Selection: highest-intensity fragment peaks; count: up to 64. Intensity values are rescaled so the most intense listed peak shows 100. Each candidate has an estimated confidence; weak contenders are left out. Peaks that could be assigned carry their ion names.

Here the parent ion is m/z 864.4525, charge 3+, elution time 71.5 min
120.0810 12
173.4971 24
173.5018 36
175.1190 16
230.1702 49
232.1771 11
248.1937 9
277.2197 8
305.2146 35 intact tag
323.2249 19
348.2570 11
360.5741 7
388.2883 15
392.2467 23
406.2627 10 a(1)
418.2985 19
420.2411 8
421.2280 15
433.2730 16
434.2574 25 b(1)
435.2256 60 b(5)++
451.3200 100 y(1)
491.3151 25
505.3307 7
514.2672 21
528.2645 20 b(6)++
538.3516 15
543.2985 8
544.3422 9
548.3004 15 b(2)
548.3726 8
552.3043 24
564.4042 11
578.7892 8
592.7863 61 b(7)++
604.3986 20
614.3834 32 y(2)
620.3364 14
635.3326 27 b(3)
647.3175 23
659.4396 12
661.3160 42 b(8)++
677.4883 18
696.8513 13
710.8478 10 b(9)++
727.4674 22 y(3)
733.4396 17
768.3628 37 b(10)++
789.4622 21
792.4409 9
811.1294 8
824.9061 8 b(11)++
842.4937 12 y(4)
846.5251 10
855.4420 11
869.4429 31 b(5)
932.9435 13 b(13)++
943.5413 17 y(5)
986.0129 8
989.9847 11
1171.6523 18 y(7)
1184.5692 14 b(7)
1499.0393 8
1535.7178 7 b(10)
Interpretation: [TMTpro]-ENSPHWEHVDLTDIYK[TMTpro] (high)
Monoisotopic mass: 2590.3313 Da
Precursor error: +1.7 ppm
Matched intensity: 49%
Bonds covered: 14 of 15
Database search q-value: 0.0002
Protein: Glutamate receptor ionotropic, NMDA 2B (Grin2b, Q00960)

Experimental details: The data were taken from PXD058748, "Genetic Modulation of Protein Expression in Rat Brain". In terms of species, the sample is from Rattus norvegicus. The sample: material: whole brain. The digest was prepared with trypsin. Acquisition: HCD on Orbitrap Fusion.